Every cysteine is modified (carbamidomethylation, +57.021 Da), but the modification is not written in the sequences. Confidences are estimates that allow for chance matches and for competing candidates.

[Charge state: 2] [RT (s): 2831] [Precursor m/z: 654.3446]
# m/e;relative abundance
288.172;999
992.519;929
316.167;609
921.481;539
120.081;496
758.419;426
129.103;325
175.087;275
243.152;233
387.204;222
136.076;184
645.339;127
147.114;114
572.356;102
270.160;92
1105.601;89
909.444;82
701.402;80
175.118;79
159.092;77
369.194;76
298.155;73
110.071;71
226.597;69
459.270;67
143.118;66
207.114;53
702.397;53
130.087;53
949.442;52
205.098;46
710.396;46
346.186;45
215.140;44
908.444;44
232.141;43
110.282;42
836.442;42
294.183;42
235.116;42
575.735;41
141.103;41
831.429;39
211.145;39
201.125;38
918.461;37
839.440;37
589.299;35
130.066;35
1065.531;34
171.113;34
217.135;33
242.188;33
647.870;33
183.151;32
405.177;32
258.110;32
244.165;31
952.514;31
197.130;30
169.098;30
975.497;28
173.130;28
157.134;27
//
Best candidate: W[Oxidation]LAYGEIINGR
Confidence in the match: good
Formula: C60H90N16O17
Monoisotopic mass: 1306.6670 Da
Matched intensity: 64%
Cleavages seen: 10 of 10
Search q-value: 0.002
Measured neutral mass: 1306.675 Da
Labelled peaks:
288.172  a2+
992.519  y9+
316.167  b2+
921.481  y8+
758.419  y7+
175.087  a1+
387.204  b3+
136.076  immonium Y
645.339  precursor-H2O++
572.356  y5+
1105.601  y10+
701.402  y6+
175.118  y1+
159.092  immonium W
369.194  b3-H2O+
298.155  b2-H2O+
459.270  y4+
346.186  y3+
232.141  y2+
975.497  y9-NH3+

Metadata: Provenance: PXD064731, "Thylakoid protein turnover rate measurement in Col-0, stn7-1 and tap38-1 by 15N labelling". The sample was obtained from Arabidopsis thaliana. Conditions of this sample: strain: Col-0; genotype: wild type; treatment: 15N metabolic labelling. The sample was digested using trypsin. Instrument: Orbitrap Exploris 240, HCD.